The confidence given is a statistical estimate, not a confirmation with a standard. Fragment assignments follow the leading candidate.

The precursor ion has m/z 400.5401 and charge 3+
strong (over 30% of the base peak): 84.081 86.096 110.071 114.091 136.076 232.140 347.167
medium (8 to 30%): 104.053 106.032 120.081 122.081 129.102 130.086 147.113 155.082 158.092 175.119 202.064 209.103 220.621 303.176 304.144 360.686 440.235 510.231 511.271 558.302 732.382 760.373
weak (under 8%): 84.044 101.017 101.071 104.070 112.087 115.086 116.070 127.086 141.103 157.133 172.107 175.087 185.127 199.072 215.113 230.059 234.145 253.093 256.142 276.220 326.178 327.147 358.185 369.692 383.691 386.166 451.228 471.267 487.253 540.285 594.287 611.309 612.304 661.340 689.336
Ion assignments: 86.096 is imm(L/I), 104.053 is imm(M), 110.071 is imm(H), 112.087 is imm(R-NH3), 158.092 is y1-NH3, 175.119 is y1, 209.103 is int(AH), 215.113 is y2-NH3, 220.621 is y4++, 232.140 is y2, 256.142 is y5++, 303.176 is y3, 358.185 is b3, 440.235 is y4, 471.267 is b4, 511.271 is y5, 540.285 is b5-H2O, 558.302 is b5, 661.340 is a6, 689.336 is b6, 732.382 is a7, 760.373 is b7
ID: [Carbamidomethyl]-RGSISMAHAGR, probability 35%; else [Carbamidomethyl]-RGSLSMAHAGR, probability 35%
The sequence fits with Ile and with Leu.
Precursor neutral mass: 1198.598 Da

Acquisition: Experimental condition: organism: Helicobacter pylori. Digestion enzyme: trypsin.